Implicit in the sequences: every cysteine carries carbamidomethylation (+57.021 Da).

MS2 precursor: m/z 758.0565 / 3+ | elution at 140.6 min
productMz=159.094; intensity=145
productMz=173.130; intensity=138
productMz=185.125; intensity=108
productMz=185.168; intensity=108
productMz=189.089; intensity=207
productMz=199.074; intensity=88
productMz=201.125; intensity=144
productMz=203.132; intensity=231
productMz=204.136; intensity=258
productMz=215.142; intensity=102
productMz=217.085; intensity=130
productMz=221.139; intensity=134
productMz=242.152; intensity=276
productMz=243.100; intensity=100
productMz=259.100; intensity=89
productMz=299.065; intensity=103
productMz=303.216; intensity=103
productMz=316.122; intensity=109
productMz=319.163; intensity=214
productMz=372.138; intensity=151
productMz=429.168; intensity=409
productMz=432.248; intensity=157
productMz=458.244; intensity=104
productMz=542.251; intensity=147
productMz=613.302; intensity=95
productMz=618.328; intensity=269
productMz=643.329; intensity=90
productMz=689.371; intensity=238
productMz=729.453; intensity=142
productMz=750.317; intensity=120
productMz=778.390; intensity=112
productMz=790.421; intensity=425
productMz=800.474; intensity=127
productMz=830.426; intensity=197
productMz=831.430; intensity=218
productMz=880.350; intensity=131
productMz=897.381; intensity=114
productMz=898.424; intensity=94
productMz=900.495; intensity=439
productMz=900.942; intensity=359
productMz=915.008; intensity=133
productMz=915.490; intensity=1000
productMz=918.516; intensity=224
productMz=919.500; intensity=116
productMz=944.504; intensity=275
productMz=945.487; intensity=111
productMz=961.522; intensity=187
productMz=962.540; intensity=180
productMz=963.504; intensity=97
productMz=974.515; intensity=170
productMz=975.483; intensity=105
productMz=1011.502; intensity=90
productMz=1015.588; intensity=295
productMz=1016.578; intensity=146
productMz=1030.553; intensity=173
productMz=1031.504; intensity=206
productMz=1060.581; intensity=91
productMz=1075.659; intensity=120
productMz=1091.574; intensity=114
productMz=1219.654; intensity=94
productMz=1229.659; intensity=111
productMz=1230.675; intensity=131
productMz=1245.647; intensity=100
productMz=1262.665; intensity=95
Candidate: DTNGSQFFITTVK[Carbamyl]TAWLDGK (90%)
Modifications: carbamylation on K13; Calculated monoisotopic mass: 2271.1172 Da; Precursor error: +13.4 ppm; Bond coverage: 12 of 19; Protein match: Peptidyl-prolyl cis-trans isomerase B (PPIB, P23284); Position in protein: 146-165; Precursor neutral mass: 2271.148 Da; Residues whose order the peaks leave open: D1-T2, N3-F7, G19-K20
Fragment ions: y2+ 204.14 | y3+ 319.16 | y4+ 432.25 | y5+ 618.33 | y6+ 689.37 | y7+ 790.42 | y8+ 961.52 | y9+ 1060.58 | y11+ 1262.67 | b2+ 217.09 | b7+ 750.32 | b8+ 897.38 | y8-NH3+ 944.50 | y11-NH3+ 1245.65 | b2-H2O+ 199.07 | b8-NH3+ 880.35 | a2+ 189.09 | imm W 159.09

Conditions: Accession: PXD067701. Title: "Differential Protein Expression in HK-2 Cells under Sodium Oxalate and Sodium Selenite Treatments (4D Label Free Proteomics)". The sample analysed here came from Homo sapiens. Sample conditions: strain: HK-2; material: cells. Digestion protease: trypsin. Fragmentation: HCD; instrument: Q Exactive.